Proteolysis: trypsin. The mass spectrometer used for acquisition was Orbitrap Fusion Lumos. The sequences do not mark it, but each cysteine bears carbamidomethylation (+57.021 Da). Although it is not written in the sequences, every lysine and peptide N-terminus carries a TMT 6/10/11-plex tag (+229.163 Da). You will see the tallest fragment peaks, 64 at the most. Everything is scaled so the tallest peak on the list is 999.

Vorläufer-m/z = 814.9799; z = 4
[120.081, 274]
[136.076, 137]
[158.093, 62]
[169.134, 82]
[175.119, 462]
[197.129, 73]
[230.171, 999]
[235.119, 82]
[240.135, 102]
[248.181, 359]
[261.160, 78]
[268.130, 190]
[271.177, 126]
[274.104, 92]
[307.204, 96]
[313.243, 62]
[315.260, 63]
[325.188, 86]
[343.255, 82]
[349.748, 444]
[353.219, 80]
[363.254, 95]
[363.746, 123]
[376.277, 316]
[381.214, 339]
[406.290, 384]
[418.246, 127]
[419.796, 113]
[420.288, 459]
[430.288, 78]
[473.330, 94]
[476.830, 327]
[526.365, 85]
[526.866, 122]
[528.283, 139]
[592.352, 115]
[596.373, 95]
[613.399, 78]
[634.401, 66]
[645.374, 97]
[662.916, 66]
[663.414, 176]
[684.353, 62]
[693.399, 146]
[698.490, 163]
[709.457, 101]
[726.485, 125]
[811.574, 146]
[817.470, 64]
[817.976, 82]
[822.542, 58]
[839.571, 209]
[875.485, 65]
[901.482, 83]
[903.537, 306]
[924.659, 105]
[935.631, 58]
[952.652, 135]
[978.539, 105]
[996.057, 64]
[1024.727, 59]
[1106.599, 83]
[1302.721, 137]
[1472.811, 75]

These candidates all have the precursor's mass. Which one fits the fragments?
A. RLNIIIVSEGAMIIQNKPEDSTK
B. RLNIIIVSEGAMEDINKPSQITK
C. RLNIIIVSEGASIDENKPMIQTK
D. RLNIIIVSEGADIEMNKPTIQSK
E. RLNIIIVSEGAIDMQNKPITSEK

Answer: E

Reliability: 99%
Marked peaks: 376.277 y1 | 592.352 y3 | 693.399 y4 | 903.537 y6 | 817.470 y10(2+) | 613.399 b3 | 307.204 b3(2+) | 726.485 b4 | 363.746 b4(2+) | 839.571 b5 | 420.288 b5(2+) | 952.652 b6 | 476.830 b6(2+) | 526.365 b7(2+) | 634.401 b9(2+) | 662.916 b10(2+) | 596.373 b3-NH3 | 709.457 b4-NH3 | 822.542 b5-NH3 | 935.631 b6-NH3 | 698.490 a4 | 811.574 a5 | 924.659 a6 | 274.104 int(SEG) | 230.171 cleaved tag | 817.976 y10(2+) M+1